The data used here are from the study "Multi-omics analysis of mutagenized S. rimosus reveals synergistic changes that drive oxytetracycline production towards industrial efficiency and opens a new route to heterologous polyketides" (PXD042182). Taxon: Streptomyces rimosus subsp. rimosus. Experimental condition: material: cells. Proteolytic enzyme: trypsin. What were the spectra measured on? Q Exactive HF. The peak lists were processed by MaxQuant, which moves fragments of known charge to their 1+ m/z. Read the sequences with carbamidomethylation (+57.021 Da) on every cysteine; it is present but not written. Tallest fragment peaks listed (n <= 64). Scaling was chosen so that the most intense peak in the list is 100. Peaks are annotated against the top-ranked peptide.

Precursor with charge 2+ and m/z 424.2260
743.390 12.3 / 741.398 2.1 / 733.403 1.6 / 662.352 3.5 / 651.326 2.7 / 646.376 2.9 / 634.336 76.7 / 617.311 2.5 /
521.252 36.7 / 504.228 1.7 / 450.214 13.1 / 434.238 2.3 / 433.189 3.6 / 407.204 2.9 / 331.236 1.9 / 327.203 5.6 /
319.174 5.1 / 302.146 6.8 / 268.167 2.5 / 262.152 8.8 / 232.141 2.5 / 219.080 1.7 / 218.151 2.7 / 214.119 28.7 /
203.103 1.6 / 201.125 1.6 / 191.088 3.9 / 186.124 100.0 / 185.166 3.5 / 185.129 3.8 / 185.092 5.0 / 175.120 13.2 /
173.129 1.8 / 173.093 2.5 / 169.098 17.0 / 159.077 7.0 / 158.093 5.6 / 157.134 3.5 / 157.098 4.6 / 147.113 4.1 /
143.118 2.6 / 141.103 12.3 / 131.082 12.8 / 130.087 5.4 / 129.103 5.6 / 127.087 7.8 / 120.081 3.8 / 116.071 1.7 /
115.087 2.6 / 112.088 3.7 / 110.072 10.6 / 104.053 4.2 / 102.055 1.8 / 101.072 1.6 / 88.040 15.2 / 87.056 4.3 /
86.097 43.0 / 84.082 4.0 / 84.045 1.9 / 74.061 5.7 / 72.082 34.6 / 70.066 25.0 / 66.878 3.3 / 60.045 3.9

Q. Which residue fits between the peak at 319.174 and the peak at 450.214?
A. Gap 131.040: methionine (M), residue mass 131.040.

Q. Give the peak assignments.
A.
175.120 y1 +R
232.141 y2 +G
319.174 y3 +S
450.214 y4 +M
521.252 y5 +A
634.336 y6 +L
733.403 y7 +V
214.119 b2 +NV
327.203 b3 +L
158.093 y1-NH3
302.146 y3-NH3
433.189 y4-NH3
504.228 y5-NH3
617.311 y6-NH3
87.056 a1
186.124 a2
157.134 int. LA-CO
185.129 int. LA
219.080 int. MS
60.045 Imm-S
72.082 Imm-V
86.097 Imm-L/I
104.053 Imm-M
112.088 Imm-R-NH3

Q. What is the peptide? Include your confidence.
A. NVLAMSGR 99%